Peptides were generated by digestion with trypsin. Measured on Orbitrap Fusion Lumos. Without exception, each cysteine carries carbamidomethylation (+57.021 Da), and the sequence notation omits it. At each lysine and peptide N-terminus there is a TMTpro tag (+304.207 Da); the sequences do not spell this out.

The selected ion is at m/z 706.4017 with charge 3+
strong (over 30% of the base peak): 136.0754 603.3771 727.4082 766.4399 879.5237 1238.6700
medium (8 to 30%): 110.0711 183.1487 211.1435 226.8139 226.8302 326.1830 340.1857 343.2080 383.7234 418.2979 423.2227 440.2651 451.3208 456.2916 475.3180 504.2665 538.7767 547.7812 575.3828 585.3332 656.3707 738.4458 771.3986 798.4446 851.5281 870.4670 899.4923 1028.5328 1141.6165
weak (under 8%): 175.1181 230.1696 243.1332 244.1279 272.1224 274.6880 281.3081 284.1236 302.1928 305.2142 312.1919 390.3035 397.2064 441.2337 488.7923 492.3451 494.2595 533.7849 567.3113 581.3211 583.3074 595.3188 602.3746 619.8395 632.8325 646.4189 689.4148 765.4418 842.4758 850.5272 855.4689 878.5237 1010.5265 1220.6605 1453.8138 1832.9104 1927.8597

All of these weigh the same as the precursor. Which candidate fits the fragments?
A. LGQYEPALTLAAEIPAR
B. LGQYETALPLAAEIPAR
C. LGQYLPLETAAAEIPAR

C, namely LGQYLPLETAAAEIPAR. Counting the matched b and y ions gives 10 for A, 10 for B and 17 for C.

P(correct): 0.99
Fragment assignments: y1 = 175.1181 | y3 = 343.2080 | y4 = 456.2916 | y5 = 585.3332 | y6 = 656.3707 | y7 = 727.4082 | y8 = 798.4446 | y9 = 899.4923 | y10 = 1028.5328 | y11 = 1141.6165 | y12 = 1238.6700 | y12(2+) = 619.8395 | b1 = 418.2979 | b2 = 475.3180 | b3 = 603.3771 | b4 = 766.4399 | b5 = 879.5237 | y3-17 = 326.1830 | y10-18 = 1010.5265 | y12-18 = 1220.6605 | a1 = 390.3035 | a3 = 575.3828 | a4 = 738.4458 | a5 = 851.5281 | int. LP-28 = 183.1487 | int. LP = 211.1435 | int. LE = 243.1332 | int. TAA = 244.1279 | int. AAE = 272.1224 | int. PLE = 340.1857 | int. PLET = 441.2337 | int. PLETAA = 583.3074 | imm. Y = 136.0754 | cleaved tag = 305.2142